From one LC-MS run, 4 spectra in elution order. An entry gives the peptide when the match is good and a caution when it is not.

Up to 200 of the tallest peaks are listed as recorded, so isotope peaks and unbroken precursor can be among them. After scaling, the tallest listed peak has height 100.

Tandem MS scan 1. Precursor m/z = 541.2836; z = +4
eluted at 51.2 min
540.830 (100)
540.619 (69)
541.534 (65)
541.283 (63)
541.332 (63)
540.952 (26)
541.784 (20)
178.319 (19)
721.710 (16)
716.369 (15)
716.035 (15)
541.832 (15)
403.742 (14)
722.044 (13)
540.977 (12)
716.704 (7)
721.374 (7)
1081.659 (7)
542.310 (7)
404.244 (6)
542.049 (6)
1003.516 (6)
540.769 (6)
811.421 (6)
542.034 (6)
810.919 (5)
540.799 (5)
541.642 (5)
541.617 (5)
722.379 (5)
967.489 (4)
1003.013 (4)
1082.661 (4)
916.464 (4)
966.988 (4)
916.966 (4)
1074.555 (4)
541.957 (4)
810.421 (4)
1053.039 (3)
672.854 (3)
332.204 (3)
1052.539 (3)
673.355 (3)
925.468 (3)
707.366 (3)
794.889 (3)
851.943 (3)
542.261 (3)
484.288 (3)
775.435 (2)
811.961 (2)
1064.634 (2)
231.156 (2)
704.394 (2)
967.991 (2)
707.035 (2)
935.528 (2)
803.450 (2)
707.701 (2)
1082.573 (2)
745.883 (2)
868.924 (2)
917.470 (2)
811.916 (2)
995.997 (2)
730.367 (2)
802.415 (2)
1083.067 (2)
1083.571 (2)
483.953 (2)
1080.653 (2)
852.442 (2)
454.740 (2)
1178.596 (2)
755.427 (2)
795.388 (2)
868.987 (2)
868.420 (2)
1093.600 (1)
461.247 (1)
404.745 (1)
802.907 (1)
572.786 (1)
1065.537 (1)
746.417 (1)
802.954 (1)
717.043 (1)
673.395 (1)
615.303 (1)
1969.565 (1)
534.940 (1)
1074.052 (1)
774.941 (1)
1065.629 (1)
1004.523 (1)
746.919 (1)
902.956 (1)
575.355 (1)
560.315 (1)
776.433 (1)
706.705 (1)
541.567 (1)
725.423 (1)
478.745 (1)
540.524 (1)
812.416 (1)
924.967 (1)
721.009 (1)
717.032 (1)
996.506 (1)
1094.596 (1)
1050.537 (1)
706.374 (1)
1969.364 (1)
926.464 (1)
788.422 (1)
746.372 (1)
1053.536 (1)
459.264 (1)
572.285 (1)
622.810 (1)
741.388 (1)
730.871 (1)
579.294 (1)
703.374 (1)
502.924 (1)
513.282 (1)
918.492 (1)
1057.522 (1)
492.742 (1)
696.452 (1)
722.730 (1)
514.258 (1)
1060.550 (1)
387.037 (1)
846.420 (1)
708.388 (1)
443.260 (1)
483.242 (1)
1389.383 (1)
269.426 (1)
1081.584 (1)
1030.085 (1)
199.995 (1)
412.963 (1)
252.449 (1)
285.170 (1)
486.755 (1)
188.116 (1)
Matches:
  RGTEVIYVTGNHDEFLRR, near certain, 99%
PTMs: none; Chemical formula: C94H148N30O29; Mass error: +1.1 ppm
Fragment ions: y7++ 486.755; y9++ 572.285; y10++ 622.810; y12+++ 502.924; y13++ 810.421; y17++ 1003.516; z4 575.355; z7++ 478.745; z13++ 802.415; z14++ 851.943; z16++ 966.988; c2 231.156; c3 332.204; c4 461.247; c5 560.315; c6 673.395; c8 935.528; c10 1093.600; c12++ 672.854; c13++ 730.367; c14++ 794.889; c15++ 868.420; c16++ 924.967; c17++ 1003.013; p++++ 541.283; p+++ 721.374; p++++ isotope 541.534; c12++ isotope 673.355; p+++ isotope 721.710; p+++ 2nd isotope 722.044; p+++ 3rd isotope 722.379; c13++ isotope 730.871; c14++ isotope 795.388; y13++ isotope 810.919; y13++ 2nd isotope 811.421; y13++ 3rd isotope 811.916; z14++ isotope 852.442; c15++ isotope 868.924; z16++ isotope 967.489; z16++ 2nd isotope 967.991; c10 isotope 1094.596

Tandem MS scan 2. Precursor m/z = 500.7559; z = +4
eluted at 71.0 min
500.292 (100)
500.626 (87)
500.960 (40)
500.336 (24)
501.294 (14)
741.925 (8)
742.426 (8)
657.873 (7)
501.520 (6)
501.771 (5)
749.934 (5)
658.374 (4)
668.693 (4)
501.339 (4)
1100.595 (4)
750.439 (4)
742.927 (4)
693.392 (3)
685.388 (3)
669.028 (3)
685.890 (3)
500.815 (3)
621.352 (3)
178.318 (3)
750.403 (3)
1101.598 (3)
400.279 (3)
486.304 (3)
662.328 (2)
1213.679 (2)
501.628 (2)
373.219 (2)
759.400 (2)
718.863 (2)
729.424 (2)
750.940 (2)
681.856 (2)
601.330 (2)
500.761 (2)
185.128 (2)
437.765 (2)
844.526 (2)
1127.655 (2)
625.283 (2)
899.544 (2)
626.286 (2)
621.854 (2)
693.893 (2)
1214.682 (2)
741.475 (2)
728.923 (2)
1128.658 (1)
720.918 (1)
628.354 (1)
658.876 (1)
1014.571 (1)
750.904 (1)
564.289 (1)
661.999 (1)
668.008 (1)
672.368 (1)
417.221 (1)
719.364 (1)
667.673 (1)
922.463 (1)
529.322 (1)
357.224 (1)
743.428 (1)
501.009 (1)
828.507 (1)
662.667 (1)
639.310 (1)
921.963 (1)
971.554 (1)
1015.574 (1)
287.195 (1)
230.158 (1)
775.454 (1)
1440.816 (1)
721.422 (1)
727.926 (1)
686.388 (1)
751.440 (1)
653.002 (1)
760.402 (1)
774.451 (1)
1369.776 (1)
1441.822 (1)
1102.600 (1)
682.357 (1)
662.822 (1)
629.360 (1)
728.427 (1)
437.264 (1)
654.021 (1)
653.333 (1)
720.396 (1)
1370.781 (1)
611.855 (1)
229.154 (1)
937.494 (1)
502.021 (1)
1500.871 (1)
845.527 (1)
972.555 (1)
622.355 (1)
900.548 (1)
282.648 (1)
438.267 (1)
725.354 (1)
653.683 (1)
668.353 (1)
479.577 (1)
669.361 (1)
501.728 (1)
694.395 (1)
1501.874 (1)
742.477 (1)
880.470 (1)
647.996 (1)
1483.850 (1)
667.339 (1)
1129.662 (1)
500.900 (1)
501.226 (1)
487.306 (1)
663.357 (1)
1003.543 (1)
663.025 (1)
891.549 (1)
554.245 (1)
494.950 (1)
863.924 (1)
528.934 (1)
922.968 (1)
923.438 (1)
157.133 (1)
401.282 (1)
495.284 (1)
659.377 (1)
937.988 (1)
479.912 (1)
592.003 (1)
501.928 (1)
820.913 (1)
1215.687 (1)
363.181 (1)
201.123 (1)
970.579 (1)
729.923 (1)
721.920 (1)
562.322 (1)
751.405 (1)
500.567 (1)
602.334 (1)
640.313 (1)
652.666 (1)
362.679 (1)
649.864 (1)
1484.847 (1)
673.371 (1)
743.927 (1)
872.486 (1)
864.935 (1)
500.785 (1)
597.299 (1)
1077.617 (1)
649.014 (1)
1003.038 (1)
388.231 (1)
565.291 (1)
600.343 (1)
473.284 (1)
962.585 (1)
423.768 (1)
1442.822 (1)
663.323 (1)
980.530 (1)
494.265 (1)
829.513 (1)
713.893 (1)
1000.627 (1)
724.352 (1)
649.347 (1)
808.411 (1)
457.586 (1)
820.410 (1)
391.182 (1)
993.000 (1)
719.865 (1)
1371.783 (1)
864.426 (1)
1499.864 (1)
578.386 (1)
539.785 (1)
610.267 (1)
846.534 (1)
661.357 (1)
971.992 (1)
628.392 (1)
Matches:
  KESNYRPVSDFLFGANR, very likely, 90%
PTMs: none; Chemical formula: C89H134N26O27; Mass error: +1.7 ppm
Fragment ions: y4 417.221; y5 564.289; y5++ 282.648; z12++ 681.856; z14++ 820.410; z15++ 863.924; b12++ 718.863; b12+++ 479.577; b14++ 820.913; c5 639.310; c9++ 539.785; c10++ 597.299; c16++ 921.963; p+++ 667.339; b12+++ isotope 479.912; y5 isotope 565.291; c5 isotope 640.313; p+++ isotope 667.673; p+++ 2nd isotope 668.008; z12++ isotope 682.357; b12++ isotope 719.364; b12++ 2nd isotope 719.865; z15++ isotope 864.426; z15++ 2nd isotope 864.935; c16++ isotope 922.463; c16++ 2nd isotope 922.968
Likely interfering peptide: LLHPVDVVADYEK, charge 3, m/z 499.94; its peaks: y4 554.245; y5 625.283; y6 724.352; b7 774.451

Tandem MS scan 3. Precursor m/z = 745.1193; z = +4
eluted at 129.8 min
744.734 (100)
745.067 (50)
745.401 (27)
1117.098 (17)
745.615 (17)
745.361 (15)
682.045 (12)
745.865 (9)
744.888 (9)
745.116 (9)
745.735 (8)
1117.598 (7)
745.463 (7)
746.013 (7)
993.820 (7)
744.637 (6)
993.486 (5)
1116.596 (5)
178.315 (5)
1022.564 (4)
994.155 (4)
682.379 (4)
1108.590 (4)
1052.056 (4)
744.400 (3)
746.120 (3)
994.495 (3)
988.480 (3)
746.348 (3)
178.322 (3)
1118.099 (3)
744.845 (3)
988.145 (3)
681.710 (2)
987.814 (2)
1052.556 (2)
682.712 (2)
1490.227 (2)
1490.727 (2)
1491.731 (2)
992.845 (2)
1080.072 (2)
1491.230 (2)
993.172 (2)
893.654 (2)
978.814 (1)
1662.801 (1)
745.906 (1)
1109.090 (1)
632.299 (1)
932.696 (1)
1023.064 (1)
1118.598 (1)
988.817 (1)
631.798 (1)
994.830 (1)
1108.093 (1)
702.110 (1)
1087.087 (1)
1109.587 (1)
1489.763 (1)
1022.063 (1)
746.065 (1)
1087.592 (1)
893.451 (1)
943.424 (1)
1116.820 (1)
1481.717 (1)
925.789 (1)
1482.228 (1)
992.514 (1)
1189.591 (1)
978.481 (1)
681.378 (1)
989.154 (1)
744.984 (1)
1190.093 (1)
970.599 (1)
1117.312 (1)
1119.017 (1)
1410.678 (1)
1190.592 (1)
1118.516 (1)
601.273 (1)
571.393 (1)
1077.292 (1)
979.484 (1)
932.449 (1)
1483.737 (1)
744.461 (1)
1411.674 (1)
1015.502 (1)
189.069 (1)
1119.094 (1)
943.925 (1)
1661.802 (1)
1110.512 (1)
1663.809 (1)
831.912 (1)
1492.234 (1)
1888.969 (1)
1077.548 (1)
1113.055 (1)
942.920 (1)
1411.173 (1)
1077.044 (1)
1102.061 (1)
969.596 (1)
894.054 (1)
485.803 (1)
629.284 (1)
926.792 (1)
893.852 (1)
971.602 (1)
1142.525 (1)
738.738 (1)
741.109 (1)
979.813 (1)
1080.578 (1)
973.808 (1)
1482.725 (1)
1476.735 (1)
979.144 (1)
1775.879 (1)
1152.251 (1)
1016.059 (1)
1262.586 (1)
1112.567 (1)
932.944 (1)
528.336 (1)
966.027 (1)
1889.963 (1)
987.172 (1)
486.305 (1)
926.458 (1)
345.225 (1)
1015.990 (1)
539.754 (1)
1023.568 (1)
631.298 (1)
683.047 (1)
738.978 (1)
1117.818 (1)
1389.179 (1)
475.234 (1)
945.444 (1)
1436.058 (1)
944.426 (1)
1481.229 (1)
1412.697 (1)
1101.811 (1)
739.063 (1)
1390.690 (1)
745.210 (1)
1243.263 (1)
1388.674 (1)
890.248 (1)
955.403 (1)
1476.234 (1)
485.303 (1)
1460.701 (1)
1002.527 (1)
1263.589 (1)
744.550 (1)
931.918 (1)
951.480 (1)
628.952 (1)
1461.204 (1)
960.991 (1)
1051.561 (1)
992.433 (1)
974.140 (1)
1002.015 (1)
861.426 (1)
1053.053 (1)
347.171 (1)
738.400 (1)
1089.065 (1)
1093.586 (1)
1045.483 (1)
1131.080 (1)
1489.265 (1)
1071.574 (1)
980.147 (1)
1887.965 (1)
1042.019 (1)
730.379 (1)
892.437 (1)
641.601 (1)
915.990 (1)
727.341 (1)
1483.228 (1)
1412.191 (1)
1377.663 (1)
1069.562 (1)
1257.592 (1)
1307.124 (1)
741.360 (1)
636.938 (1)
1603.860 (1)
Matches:
  ADNPWLVEM(+15.99)VAGLIDKDEQPEEVAHR, very likely, 85%
PTMs: oxidation on M9; Chemical formula: C129H201N35O44S; Mass error: +6.5 ppm
Fragment ions: z8++ 475.234; z9++ 539.754; z14++ 831.912; z21++ 1189.591; z24+++ 925.789; c5 601.273; c18++ 1015.502; c25++ 1410.678; y14-NH3 1661.802; y17-H2O 1887.965; p++++ 745.116; p++++ isotope 745.361; p++++ 2nd isotope 745.615; p++++ 3rd isotope 745.865; z21++ isotope 1190.093; z21++ 2nd isotope 1190.592; c25++ isotope 1411.173; c25++ 2nd isotope 1411.674; y17-H2O isotope 1888.969; y17-H2O 2nd isotope 1889.963

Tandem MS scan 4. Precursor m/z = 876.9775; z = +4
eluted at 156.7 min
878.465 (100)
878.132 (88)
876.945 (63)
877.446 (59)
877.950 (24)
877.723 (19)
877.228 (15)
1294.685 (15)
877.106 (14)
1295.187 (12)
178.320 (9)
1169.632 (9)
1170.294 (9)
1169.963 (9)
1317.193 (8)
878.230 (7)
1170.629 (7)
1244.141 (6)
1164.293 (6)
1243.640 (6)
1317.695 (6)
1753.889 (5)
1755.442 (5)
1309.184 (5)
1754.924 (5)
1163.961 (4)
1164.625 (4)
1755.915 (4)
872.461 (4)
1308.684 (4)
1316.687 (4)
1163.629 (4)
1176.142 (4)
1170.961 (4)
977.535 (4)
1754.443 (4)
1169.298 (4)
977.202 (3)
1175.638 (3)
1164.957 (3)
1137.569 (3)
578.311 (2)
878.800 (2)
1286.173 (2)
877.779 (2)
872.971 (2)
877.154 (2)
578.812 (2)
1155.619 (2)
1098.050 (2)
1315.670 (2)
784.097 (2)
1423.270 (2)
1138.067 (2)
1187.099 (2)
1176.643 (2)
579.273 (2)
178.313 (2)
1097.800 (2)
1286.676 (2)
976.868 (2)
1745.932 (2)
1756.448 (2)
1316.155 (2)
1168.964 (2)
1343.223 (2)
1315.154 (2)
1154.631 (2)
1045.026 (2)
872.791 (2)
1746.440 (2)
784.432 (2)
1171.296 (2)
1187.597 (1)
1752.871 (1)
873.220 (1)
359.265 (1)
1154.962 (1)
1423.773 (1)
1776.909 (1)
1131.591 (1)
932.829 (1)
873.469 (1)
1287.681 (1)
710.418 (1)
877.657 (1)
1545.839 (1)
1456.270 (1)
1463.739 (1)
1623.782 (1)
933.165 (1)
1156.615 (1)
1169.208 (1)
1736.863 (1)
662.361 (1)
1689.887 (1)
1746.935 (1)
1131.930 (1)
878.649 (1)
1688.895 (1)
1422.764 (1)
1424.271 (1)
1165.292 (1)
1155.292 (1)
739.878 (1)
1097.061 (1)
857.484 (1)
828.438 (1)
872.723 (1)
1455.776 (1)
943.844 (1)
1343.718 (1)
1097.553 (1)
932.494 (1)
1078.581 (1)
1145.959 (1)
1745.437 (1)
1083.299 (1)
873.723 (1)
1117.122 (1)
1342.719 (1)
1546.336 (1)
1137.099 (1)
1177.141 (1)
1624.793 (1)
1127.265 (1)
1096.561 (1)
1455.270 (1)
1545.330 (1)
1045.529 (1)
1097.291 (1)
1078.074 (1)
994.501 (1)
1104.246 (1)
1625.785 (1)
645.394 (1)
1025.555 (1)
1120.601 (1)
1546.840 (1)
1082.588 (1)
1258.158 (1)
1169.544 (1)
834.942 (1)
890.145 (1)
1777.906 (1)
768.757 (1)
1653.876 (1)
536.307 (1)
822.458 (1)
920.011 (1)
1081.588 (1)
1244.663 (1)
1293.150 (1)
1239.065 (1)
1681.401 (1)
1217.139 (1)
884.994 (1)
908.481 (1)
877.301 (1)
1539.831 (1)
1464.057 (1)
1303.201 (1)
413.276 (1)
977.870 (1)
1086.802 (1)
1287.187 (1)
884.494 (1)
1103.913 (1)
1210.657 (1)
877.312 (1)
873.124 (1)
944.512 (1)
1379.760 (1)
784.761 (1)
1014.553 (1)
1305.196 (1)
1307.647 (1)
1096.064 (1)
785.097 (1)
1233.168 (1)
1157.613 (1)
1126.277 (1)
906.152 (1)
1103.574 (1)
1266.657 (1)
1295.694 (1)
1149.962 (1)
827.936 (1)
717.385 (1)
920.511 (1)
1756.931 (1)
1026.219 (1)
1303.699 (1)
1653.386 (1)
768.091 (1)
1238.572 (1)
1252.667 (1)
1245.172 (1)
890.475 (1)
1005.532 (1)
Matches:
  QFALGQSIGVNGTPAIVLADGQVIPGYQPAPQVAK, toss-up, 60%
Fragment ions: y7 710.418; y11++ 578.311; y34++ 1688.895; z8 822.458; z12 1252.667; z25++ 1244.663; z29++ 1422.764; c6 662.361; p-H2O++++ 872.461; p-NH3++++ 872.723; p+++ 1168.964; y11++ isotope 578.812; p-NH3++++ isotope 872.971; p-NH3++++ 2nd isotope 873.220; p-NH3++++ 3rd isotope 873.469; p+++ isotope 1169.298; p+++ 2nd isotope 1169.632; p+++ 3rd isotope 1169.963; z25++ isotope 1245.172; z29++ isotope 1423.270; z29++ 2nd isotope 1423.773; z29++ 3rd isotope 1424.271

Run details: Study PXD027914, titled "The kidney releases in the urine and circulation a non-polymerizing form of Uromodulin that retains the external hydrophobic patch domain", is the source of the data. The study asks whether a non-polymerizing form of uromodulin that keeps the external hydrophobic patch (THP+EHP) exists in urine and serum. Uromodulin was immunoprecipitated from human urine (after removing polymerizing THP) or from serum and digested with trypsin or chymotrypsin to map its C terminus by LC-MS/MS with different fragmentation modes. The sample: organism: Homo sapiens; method: Orbitrap Fusion Lumos, trypsin digest, EThcD. Digestion enzyme: trypsin. Ion dissociation was performed by EThcD.